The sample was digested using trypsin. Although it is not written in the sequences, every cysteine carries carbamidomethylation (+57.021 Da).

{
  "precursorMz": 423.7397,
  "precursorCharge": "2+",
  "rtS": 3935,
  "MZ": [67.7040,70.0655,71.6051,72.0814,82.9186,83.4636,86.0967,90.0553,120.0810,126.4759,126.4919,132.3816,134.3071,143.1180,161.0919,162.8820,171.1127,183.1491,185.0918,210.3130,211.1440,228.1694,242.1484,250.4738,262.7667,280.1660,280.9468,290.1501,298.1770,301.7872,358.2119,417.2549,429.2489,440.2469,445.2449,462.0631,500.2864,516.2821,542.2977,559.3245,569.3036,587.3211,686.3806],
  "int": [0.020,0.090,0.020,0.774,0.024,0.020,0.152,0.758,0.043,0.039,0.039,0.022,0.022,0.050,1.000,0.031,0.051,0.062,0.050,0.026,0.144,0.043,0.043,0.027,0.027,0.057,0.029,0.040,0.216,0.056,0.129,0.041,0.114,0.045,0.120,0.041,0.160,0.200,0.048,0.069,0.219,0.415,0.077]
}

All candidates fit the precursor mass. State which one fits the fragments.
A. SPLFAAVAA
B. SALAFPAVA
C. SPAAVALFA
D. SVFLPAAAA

SPLFAAVAA, listed as A. Matches (b and y ions) = 8 for A, 2 for B, 2 for C and 3 for D.

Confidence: confident
Ions assigned: immonium P = 70.0655, immonium V = 72.0814, immonium L/I = 86.0967, y1 = 90.0553, immonium F = 120.0810, int(AV-CO) = 143.1180, y2 = 161.0919, int(AV) = 171.1127, int(PL-CO) = 183.1491, b2 = 185.0918, int(PL) = 211.1440, y3-H2O = 242.1484, b3-H2O = 280.1660, int(FAA) = 290.1501, b3 = 298.1770, int(PLF) = 358.2119, int(PLFA) = 429.2489, b4 = 445.2449, int(PLFAA) = 500.2864, b5 = 516.2821, a6 = 559.3245, b6-H2O = 569.3036, b6 = 587.3211, b7 = 686.3806